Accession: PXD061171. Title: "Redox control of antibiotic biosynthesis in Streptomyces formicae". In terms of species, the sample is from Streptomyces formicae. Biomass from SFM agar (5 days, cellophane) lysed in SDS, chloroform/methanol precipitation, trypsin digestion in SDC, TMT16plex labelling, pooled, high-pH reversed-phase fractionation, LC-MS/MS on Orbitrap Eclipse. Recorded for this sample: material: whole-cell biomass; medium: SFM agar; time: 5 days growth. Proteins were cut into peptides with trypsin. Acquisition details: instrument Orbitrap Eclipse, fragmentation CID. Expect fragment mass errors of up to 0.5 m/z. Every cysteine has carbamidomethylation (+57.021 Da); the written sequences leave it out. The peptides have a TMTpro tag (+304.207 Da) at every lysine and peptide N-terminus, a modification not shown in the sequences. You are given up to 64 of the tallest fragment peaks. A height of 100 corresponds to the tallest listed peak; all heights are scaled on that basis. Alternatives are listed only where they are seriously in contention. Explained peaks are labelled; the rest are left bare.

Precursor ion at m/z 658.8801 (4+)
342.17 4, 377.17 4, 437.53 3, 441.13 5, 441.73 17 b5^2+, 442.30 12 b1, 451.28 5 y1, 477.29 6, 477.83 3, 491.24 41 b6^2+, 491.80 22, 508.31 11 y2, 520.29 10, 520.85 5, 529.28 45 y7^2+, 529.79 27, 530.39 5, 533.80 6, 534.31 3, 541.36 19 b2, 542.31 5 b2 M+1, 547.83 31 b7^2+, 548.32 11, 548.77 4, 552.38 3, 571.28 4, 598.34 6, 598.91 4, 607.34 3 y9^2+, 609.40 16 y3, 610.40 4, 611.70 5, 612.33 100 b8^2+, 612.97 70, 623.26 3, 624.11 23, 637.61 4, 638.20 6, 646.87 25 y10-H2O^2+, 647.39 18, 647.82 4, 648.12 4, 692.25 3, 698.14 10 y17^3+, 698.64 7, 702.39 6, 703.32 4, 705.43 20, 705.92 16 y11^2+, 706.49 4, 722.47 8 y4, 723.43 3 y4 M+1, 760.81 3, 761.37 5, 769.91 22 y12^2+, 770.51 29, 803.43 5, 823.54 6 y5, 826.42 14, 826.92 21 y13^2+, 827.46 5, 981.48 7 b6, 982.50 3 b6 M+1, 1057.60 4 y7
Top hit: HVPDEVIEVPGVPHTLTGK
Conf.: 0.95
Other candidates: none
Mods: only the fixed ones | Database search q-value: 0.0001 | From protein: Acetoacetyl-CoA synthetase (KY5_1122c, A0A291Q302) | Location: 602-620 | Precursor neutral mass: 2631.491 Da | Residues whose order the peaks leave open: P3-E5, V9-P10, G11-V12, P13-H14